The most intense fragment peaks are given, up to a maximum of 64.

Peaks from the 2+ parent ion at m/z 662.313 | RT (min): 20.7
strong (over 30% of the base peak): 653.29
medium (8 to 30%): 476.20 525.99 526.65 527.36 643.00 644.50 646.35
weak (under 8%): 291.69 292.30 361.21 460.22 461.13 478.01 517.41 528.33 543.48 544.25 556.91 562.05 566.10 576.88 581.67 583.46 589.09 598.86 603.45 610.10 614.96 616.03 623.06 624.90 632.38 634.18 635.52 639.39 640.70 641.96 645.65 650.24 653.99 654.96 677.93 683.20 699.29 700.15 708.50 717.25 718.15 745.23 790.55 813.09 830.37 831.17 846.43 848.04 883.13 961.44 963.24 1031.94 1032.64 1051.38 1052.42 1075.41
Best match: QYADTVGLDGER
Assignment confidence: near certain, 99%
Modified residues: none
Chemical formula: C55H86N16O22
Calculated mass: 1322.6103 Da
Explained intensity: 45%
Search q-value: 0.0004
Taxon: Trichococcus patagoniensis
Neutral mass: 1322.611 Da
Order not fixed by the main ion series: Q1-A3, T5-V6, G7-L8, G10-R12
Marked peaks: 361.21: y3, 461.13: b4-NH3, 476.20: y4, 562.05: b5-NH3, 646.35: y6, 653.29: p-H2O++, 830.37: b8-H2O, 846.43: y8, 961.44: y9

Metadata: Source organism: Trichococcus patagoniensis. Sample details: strain: DSM 18806T; material: cells; treatment: growth at 30 °C; extract: French press lysate, in-gel tryptic digest; fraction: gel slice c. Digest: trypsin. The fragmentation method was CID, and the measurements were made on LTQ Orbitrap. Fragment masses are of low resolution, good to about 0.5 m/z.